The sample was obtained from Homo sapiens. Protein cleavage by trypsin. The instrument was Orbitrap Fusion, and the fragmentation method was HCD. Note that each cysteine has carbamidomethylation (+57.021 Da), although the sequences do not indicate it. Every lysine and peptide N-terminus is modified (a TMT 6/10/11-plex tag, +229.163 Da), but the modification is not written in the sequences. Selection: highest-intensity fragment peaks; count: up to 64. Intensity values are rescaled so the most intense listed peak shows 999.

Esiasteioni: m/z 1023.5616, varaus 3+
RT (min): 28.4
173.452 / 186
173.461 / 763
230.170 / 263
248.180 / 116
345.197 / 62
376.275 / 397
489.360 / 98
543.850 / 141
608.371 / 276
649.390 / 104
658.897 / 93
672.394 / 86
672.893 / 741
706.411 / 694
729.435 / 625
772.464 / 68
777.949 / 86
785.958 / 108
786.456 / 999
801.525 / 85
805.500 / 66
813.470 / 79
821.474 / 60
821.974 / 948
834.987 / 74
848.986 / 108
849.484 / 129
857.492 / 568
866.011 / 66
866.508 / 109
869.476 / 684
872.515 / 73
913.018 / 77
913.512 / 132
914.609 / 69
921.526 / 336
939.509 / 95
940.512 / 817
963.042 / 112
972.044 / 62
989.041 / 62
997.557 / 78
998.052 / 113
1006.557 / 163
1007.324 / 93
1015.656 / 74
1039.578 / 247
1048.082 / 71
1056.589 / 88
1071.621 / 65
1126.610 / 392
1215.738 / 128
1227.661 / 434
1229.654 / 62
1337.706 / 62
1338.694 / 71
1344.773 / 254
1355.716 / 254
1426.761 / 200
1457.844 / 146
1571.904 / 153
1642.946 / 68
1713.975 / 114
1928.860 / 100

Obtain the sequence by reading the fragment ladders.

Precursor record: m/z 1023.5616 | charge 3+ | neutral mass 3067.663 Da.

For the y series, read from the C-terminus and start from water plus a proton (19.018):
y1 376.275: +357.257 = K(+229.16)
y2 489.360: +113.085 = L/I
y3 649.390: +160.030 = C(+57.02)
y4 706.411: +57.021 = G
y5 869.476: +163.065 = Y
y6 940.512: +71.036 = A
y7 1039.578: +99.066 = V
y8 1126.610: +87.032 = S
y9 1227.661: +101.051 = T
y10 1355.716: +128.055 = Q
y11 1426.761: +71.045 = A
Whole peptide (MH+) minus the last y ion: 1641.91 = a gap, left open

The b-ion series, read from the N-terminus, with a start of 1.007 (one proton):
b1 345.197: +344.190 = D with the terminal +229.16
b3 801.525: +456.328 = a gap that may be K(+229.16) + V (this step gives no order)
b4 914.609: +113.084 = L/I
b5 1015.656: +101.047 = T
b7 1215.738: +200.082 = a gap that may be A + E (this step gives no order)
b8 1344.773: +129.035 = E
b10 1571.904: +227.131 = a gap that may be A + R, or L/I + N, or Q + V (this step gives no order)
b11 1642.946: +71.042 = A
b12 1713.975: +71.029 = A

That gives D[456.328 Da]LT[200.082 Da]E[227.131 Da]AAQTSVAYGCLK; these steps do not settle the rest. L = Leu or Ile.

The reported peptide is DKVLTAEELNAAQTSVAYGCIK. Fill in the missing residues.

456.328: K(+229.16)V, 456.326 by calculation
200.082: AE, 200.080 by calculation
227.131: LN, 227.127 by calculation
Whole peptide: calculated 3067.683 Da, measured 3067.663.

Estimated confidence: 0.90
Fragment matches:
| m/z | ion |
|---|---|
| 376.275 | y1 |
| 489.360 | y2 |
| 649.390 | y3 |
| 706.411 | y4 |
| 869.476 | y5 |
| 940.512 | y6 |
| 1039.578 | y7 |
| 1126.610 | y8 |
| 1227.661 | y9 |
| 1355.716 | y10 |
| 1426.761 | y11 |
| 345.197 | b1 |
| 801.525 | b3 |
| 914.609 | b4 |
| 1015.656 | b5 |
| 543.850 | b6(2+) |
| 1215.738 | b7 |
| 608.371 | b7(2+) |
| 1344.773 | b8 |
| 672.893 | b8(2+) |
| 729.435 | b9(2+) |
| 1571.904 | b10 |
| 786.456 | b10(2+) |
| 1642.946 | b11 |
| 821.974 | b11(2+) |
| 1713.975 | b12 |
| 857.492 | b12(2+) |
| 921.526 | b13(2+) |
| 972.044 | b14(2+) |
| 1337.706 | y10-H2O |
| 1338.694 | y10-NH3 |
| 777.949 | b10-NH3(2+) |
| 848.986 | b12-NH3(2+) |
| 913.018 | b13-NH3(2+) |
| 963.042 | b14-H2O(2+) |
| 1006.557 | b15-H2O(2+) |
| 1056.589 | b16-NH3(2+) |
| 230.170 | whole tag |
| 849.484 | b12-NH3(2+) isotope |
| 913.512 | b13-NH3(2+) isotope |